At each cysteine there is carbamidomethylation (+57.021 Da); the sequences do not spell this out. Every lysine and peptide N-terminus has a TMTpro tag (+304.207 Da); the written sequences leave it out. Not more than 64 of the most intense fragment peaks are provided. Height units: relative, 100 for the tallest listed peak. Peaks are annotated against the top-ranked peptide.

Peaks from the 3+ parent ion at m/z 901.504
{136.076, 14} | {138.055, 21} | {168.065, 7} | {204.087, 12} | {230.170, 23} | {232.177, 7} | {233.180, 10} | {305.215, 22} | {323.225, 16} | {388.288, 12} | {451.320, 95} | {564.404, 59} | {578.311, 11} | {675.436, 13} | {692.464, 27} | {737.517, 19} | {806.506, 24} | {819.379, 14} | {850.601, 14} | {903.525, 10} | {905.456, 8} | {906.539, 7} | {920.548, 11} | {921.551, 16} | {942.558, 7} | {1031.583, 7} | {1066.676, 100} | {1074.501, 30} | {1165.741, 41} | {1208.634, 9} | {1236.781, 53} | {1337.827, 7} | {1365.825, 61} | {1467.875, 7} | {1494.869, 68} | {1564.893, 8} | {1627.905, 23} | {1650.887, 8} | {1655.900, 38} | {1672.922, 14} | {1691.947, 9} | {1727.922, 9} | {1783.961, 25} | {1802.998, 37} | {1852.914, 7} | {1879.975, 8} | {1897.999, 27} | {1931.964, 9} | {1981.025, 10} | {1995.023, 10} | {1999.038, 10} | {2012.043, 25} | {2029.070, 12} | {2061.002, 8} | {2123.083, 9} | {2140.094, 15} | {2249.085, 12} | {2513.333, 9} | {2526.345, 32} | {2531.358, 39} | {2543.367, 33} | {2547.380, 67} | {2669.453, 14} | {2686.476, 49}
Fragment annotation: y1+ +K (451.320), y2+ +L (564.404), y3+ +Q (692.464), y4+ +N (806.506), y5+ +N (920.548), y7+ +CQ (1208.634), y13+ (1852.914), b1+ +K (737.517), b2+ +L (850.601), b4+ +TD (1066.676), b5+ +V (1165.741), b6+ +A (1236.781), b7+ +E (1365.825), b8+ +E (1494.869), y3-NH3+ (675.436), y5-NH3+ (903.525), y6-NH3+ (1031.583), b11-NH3+ (1879.975), a7+ (1337.827), cleaved tag (305.215)
Interpretation: KLTDVAEECQNNQLK
Confidence in the match: very strong, 99%
Elemental formula: C97[13C]21H199N25[15N]6O37S
Backbone bonds with an ion: 12 of 14
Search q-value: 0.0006
Protein: 1-phosphatidylinositol 4,5-bisphosphate phosphodiesterase beta-1 (Plcb1, P10687)
Species: Rattus norvegicus
Precursor neutral mass: 2701.490 Da

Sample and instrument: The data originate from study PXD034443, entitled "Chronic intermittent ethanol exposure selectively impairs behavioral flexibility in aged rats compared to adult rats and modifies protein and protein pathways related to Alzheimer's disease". The sample was taken from Rattus norvegicus. The enzyme used for digestion was trypsin. The data come from Q Exactive HF.